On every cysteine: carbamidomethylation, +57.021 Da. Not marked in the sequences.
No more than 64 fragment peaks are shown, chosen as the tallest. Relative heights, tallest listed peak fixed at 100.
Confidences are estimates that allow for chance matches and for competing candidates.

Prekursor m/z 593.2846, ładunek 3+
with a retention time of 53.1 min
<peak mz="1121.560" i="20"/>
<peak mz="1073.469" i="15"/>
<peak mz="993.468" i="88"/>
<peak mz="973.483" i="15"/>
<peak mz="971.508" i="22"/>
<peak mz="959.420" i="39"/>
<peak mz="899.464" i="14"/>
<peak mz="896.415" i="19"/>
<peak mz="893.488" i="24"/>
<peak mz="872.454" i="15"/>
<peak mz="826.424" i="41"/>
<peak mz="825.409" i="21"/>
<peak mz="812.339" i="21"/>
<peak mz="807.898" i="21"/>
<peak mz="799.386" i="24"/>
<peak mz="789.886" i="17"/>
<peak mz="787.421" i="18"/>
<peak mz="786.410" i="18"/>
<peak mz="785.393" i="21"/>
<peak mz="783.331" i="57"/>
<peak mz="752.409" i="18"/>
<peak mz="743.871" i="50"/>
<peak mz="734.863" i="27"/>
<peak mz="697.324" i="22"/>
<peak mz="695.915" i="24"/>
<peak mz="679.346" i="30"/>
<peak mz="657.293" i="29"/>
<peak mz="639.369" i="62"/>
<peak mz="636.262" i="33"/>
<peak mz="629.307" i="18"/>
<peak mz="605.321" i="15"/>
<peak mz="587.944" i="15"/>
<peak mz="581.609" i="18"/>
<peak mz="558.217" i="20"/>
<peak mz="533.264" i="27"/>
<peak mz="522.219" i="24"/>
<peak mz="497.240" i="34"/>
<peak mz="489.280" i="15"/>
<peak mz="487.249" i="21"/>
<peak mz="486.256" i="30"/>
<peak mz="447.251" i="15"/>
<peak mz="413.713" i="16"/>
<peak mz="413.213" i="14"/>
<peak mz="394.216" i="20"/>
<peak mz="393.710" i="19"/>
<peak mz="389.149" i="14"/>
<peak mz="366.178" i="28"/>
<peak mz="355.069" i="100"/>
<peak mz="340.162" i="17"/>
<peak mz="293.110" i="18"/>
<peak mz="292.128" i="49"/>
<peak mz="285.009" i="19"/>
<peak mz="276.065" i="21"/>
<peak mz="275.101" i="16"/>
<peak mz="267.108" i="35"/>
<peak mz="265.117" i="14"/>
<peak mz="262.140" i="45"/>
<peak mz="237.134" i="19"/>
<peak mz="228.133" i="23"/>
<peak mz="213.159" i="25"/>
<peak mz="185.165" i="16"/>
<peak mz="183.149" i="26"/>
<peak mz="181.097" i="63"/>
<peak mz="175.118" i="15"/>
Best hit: YQEHVKPLFNMEDK (90%)
Modified residues: none
Molecular formula: C80H120N20O24S
Error: -10.4 ppm
Bonds covered: 10 of 13
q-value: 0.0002
Precursor neutral mass: 1776.832 Da
Cleavage: one end was not made by the enzyme
Residues whose order the peaks leave open: H4-V5, M11-E12, D13-K14
Fragment annotation: {"993.468": "y8", "783.331": "y6", "743.871": "y12 2+", "292.128": "b2", "262.140": "y2", "497.240": "y8 2+", "636.262": "y5", "679.346": "y11 2+", "657.293": "b5", "366.178": "int EHV", "734.863": "y12-H2O 2+", "799.386": "y13-NH3 2+", "522.219": "y4", "807.898": "y13 2+", "785.393": "b6", "1121.560": "y9", "896.415": "y7", "629.307": "a5", "275.101": "b2-NH3"}

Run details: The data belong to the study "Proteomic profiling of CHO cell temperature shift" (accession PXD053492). The sample derives from Cricetulus griseus. Proteins were subjected to digestion with trypsin. Instrument: Orbitrap Eclipse; fragmentation: HCD.